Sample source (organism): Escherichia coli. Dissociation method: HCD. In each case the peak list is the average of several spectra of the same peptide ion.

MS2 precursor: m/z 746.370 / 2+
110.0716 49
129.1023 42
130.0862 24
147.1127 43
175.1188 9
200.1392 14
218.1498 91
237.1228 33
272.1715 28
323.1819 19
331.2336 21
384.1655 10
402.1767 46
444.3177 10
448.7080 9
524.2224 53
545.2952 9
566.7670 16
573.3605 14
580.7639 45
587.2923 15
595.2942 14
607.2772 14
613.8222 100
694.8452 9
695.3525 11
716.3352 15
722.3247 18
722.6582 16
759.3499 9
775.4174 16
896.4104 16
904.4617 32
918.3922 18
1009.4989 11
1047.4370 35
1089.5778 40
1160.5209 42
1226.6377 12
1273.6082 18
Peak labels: 147.1127 [y1], 218.1498 [y2], 331.2336 [y3], 444.3177 [y4], 573.3605 [y5], 775.4174 [y7], 904.4617 [y8], 402.1767 [b3], 129.1023 [y1-H2O], 130.0862 [y1-NH3], 200.1392 [y2-H2O], 384.1655 [b3-H2O], 237.1228 [a2], 110.0716 [imm. H]
Candidates, best first:
* TYHK[+58.0055]ESDELIAK, very high
Modified residues: carboxymethylation on K4; Formula: C65H102N16O24; Source protein: Triosephosphate isomerase (tpiA, P0A858); Location: 100-111; Taxon: Escherichia coli